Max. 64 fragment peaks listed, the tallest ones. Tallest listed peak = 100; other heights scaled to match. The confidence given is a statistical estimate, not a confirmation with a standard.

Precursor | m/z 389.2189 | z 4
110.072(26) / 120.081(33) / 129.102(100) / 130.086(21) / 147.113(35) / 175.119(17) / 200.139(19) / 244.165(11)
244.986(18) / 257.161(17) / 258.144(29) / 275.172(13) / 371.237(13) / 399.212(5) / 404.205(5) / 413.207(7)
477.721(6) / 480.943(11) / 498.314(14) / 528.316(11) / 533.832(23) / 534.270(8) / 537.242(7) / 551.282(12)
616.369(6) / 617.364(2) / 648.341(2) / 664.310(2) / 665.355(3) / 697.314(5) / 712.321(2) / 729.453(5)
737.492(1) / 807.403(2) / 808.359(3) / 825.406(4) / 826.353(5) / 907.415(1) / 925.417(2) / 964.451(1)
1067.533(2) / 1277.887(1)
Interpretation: LKETESHLEVLQK
Probability: 0.90
Formula: C68H116N18O23 | Mass error: +0.3 ppm | Share of listed intensity explained: 57% | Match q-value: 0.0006 | Protein match: MORC family CW-type zinc finger protein 4 (Morc4, Q8BMD7) | Organism: Mus musculus | Observed mass: 1552.846 Da | Order not shown by the fragments: L1-H7, V10-L11
Annotation: 110.072: imm H, 129.102: y1-H2O, 130.086: y1-NH3, 147.113: y1, 244.165: y4++, 257.161: y2-H2O, 258.144: y2-NH3, 275.172: y2, 404.205: b7-H2O++, 413.207: b7++, 534.270: b9++, 616.369: y5, 729.453: y6, 807.403: b7-H2O, 825.406: b7, 1067.533: b9

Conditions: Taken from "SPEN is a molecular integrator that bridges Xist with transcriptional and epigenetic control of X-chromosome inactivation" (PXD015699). The sample was sourced from Mus musculus. Sample details: material: nuclear extract; extract: GFP-trap immunoprecipitate. The sample was digested using trypsin. Setup: Q Exactive HF-X, HCD.